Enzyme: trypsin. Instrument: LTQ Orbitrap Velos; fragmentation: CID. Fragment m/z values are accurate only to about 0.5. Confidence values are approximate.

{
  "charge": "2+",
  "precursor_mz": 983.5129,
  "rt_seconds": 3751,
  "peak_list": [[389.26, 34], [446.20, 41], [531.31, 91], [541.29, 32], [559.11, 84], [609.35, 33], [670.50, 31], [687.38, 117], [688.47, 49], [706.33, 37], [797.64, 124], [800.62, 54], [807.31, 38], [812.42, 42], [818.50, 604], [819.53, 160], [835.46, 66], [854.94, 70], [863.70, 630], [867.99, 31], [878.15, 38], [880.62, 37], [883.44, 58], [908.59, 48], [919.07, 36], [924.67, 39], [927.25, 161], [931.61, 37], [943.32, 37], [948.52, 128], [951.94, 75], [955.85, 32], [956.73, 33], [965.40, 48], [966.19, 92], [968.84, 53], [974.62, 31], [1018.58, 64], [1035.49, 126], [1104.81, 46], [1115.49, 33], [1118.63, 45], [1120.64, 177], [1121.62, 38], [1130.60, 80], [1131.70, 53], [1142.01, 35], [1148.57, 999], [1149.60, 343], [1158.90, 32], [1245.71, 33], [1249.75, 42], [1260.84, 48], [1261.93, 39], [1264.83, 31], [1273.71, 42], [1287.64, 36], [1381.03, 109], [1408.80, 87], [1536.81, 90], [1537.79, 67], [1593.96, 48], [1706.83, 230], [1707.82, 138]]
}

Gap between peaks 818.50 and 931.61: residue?
The match is leucine or isoleucine (L/I): gap 113.11, residue mass 113.08.

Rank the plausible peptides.
(-17.03)-QEPPRDEISIPYQGIKI
Assignment confidence: 0.99
Other contenders: nothing close

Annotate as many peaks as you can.
y5-NH3 (541.29), b6 (706.33), b14^2 (797.64), a7 (807.31), y7 (818.50), y7 iso1 (819.53), b7 (835.46), y15^2 (863.70), y8 (931.61), b8 (948.52), p-H2O^2 (974.62), y9 (1018.58), b9 (1035.49), a10 (1120.64), b10-H2O (1130.60), b10 (1148.57), b10 iso1 (1149.60), b11 (1245.71), y11 (1260.84), y11 iso1 (1261.93), b12 (1408.80), b13 (1536.81), b13 iso1 (1537.79), b15 (1706.83), b15 iso1 (1707.82)

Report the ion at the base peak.
Identity of m/z 1148.57: b10 - the first 10 residues (QEPPRDEISI), charge 1+.